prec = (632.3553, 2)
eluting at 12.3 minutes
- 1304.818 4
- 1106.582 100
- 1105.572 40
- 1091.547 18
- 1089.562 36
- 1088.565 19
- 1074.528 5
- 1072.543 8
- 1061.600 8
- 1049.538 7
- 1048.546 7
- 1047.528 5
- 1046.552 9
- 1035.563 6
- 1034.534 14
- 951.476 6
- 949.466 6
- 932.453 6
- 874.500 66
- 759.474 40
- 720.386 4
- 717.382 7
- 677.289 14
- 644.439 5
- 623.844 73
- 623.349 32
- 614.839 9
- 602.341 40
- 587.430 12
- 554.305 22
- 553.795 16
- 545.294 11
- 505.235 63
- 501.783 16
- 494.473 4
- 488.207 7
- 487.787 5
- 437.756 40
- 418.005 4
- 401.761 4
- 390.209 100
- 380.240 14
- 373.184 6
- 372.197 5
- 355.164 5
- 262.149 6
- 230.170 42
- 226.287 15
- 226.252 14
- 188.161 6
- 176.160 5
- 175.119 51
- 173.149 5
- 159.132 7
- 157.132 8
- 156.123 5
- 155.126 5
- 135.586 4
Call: [+229.1629]-K[+229.1629]GDDQSR, 0.99
Mods: a TMT 6/10/11-plex tag on the N-terminus and a TMT 6/10/11-plex tag on K1
Monoisotopic mass: 1262.6985 Da
Precursor error: -1.9 ppm
Explained intensity: 53%
Taxon: Homo sapiens
Neutral mass: 1262.696 Da
Order not fixed by the main ion series: none
Assigned peaks:
175.119: y1
262.149: y2
390.209: y3
505.235: y4
677.289: y6
587.430: b1
644.439: b2
759.474: b3
874.500: b4
437.756: b4 2+
501.783: b5 2+
545.294: b6 2+
372.197: y3-H2O
373.184: y3-NH3
488.207: y4-NH3
623.349: prec-H2O 2+
623.844: prec-NH3 2+
230.170: cleaved tag

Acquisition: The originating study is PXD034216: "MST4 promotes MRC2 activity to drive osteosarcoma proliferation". The sample originates from Homo sapiens. Sample details: strain: SaOS-2; material: osteosarcoma cells; tmt mix: MST4 overexpression and empty vector control, three replicates each. Proteolysis: trypsin. MS instrument: Orbitrap Fusion | fragmentation: HCD.